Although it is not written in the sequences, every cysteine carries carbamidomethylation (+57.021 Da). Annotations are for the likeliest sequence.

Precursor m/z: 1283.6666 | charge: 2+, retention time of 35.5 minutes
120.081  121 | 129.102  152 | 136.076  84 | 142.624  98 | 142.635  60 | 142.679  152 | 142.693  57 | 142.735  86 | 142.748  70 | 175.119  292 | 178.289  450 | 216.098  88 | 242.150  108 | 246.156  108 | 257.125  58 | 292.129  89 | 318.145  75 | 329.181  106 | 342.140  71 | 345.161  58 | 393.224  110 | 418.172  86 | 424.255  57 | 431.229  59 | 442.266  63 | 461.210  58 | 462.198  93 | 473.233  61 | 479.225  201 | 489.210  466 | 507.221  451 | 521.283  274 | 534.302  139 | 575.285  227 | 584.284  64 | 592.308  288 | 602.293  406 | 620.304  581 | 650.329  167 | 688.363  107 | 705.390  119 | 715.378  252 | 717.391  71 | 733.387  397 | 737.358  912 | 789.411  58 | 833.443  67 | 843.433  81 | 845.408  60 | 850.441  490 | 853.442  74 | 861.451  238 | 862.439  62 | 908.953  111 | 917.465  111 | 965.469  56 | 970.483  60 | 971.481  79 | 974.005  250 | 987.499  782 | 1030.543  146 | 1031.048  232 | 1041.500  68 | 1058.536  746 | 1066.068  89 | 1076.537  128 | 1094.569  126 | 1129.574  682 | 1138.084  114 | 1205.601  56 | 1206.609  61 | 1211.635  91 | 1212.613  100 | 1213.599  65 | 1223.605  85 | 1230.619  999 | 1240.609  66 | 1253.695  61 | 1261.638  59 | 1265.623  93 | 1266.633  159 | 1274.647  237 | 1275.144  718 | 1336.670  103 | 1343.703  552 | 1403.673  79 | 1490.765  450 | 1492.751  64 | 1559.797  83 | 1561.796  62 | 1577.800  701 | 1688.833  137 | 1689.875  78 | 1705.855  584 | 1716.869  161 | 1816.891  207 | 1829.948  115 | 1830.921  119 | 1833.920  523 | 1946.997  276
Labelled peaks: [(120.081, "imm. F"), (175.119, "y1"), (216.098, "int. QS"), (242.150, "int. LQ"), (246.156, "y2"), (257.125, "int. QQ"), (292.129, "b3"), (329.181, "int. SGAL"), (393.224, "y3"), (418.172, "b5-18"), (479.225, "a6"), (489.210, "b6-18"), (507.221, "b6"), (521.283, "y4"), (592.308, "a7"), (602.293, "b7-18"), (620.304, "b7"), (650.329, "y5"), (705.390, "a8"), (715.378, "b8-18"), (733.387, "b8"), (737.358, "y6"), (789.411, "y14^2"), (843.433, "b9-18"), (850.441, "y7"), (853.442, "y15^2"), (861.451, "b9"), (908.953, "y16-17^2"), (917.465, "y16^2"), (974.005, "y17^2"), (987.499, "y8"), (1030.543, "y18^2"), (1031.048, "y18^2 13C"), (1058.536, "y9"), (1066.068, "y19^2"), (1076.537, "b11"), (1094.569, "y20^2"), (1129.574, "y10"), (1138.084, "y21^2"), (1205.601, "b12-18"), (1206.609, "b12-18 13C"), (1211.635, "y22^2"), (1212.613, "y11-18"), (1213.599, "y11-17"), (1223.605, "b12"), (1230.619, "y11"), (1274.647, "prec-18^2"), (1275.144, "prec-17^2"), (1343.703, "y12"), (1490.765, "y13"), (1559.797, "y14-18"), (1561.796, "b16-18"), (1577.800, "y14"), (1688.833, "y15-17"), (1705.855, "y15"), (1716.869, "b17"), (1816.891, "y16-17"), (1829.948, "b18"), (1833.920, "y16"), (1946.997, "y17")]
Top hit: SGFSGALLQQSFLTAAHISEQFAR, probable
Mods: none
Elemental formula: C115H176N32O35
Calculated mass: 2565.2976 Da
Precursor mass error: +8.2 ppm
Share of listed intensity explained: 81%
Organism: Mus musculus
Precursor neutral mass: 2565.319 Da

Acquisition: The specimen is from Mus musculus. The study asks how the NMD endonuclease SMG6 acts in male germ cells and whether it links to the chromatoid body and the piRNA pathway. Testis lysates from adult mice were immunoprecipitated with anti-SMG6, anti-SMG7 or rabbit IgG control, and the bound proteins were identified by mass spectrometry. The sample: material: chromatoid body from testis; genotype: control (Smg6 floxed, Ngn3-Cre negative); extract: DDX4 immunoprecipitation (chromatoid body isolation). For digestion, trypsin was used. Fragment spectra were generated by HCD and measured on LTQ Orbitrap Elite.